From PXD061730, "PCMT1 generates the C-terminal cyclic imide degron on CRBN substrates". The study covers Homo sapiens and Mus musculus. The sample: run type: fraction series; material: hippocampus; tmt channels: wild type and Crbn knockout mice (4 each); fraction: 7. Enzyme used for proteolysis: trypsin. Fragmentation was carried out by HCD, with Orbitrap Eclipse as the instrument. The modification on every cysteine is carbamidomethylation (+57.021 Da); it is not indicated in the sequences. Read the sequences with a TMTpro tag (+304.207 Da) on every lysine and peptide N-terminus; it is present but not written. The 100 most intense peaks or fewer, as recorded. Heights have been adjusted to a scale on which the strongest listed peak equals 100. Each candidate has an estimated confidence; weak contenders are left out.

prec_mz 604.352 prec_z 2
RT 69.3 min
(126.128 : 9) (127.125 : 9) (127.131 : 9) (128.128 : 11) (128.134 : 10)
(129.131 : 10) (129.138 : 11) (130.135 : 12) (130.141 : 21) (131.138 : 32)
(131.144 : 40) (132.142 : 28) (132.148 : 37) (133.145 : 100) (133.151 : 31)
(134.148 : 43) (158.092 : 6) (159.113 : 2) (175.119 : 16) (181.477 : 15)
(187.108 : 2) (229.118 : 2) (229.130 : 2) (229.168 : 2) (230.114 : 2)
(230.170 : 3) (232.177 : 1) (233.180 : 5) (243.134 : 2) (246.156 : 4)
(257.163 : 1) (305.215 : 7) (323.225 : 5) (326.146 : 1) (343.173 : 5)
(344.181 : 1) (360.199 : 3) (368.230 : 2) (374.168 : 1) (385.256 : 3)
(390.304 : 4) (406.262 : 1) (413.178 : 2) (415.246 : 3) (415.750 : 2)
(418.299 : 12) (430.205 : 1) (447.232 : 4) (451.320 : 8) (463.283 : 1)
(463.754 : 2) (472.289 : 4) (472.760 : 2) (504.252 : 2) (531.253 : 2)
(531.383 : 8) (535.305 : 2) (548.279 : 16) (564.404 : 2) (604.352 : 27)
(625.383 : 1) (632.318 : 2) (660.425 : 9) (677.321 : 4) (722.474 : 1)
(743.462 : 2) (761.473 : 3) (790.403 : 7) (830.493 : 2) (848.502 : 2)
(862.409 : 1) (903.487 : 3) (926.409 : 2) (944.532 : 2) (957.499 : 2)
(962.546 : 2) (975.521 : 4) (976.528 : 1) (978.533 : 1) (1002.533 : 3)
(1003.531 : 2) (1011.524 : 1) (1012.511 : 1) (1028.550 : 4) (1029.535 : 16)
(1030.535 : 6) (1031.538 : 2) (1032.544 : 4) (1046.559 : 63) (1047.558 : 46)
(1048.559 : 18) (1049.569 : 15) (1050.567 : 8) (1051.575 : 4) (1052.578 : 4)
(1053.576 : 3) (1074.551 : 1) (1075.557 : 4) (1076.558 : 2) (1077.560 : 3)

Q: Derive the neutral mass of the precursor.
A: From (m/z − 1.00728) × 2 we get 1206.689 Da.

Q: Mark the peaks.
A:
ion	m/z
tag reporter	126.128
tag reporter	127.125
tag reporter	127.131
tag reporter	128.128
tag reporter	128.134
tag reporter	129.131
tag reporter	129.138
tag reporter	130.135
tag reporter	130.141
tag reporter	131.138
tag reporter	131.144
tag reporter	132.142
tag reporter	132.148
tag reporter	133.145
tag reporter	133.151
tag reporter	134.148
y1-NH3	158.092
y1	175.119
y2-NH3	229.130
y2	246.156
tag ion	305.215
y3-NH3	343.173
internal-LET	344.181
y3	360.199
internal-TSNA	374.168
a1	390.304
b1	418.299
y4-NH3	430.205
y4	447.232
y5-NH3	531.253
b2	531.383
y5	548.279
parent++	604.352
b3	660.425
y6	677.321
b4-H2O	743.462
b4	761.473
y7	790.403
b5-H2O	830.493
b5	848.502
b6-H2O	944.532
b6	962.546

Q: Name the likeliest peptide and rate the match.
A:
- LLETSNAR | confident

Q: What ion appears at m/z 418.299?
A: The signal at m/z 418.299 corresponds to b1, namely the first residue (L), charge 1+.